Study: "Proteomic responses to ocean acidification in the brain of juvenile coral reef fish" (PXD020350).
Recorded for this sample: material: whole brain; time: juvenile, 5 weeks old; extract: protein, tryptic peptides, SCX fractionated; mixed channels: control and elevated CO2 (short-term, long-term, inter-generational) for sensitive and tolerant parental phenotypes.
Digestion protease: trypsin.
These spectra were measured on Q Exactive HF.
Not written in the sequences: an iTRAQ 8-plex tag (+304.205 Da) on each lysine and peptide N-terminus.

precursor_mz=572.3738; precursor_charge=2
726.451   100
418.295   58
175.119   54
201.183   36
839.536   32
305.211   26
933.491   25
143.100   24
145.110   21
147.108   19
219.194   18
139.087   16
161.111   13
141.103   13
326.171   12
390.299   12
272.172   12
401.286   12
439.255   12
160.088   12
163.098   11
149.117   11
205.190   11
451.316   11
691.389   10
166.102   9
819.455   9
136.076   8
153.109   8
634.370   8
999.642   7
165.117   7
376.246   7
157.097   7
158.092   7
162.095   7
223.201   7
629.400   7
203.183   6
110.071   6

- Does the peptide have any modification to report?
  No modification to report.

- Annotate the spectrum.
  {"y1-NH3": 158.09, "y1": 175.12, "intact tag": 305.21, "int PVE": 326.17, "a1": 390.30, "y3": 401.29, "b1": 418.30, "int PVEL": 439.26, "y5": 629.40, "y6": 726.45}

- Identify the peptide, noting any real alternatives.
  IPVELLR
Assignment confidence: 90%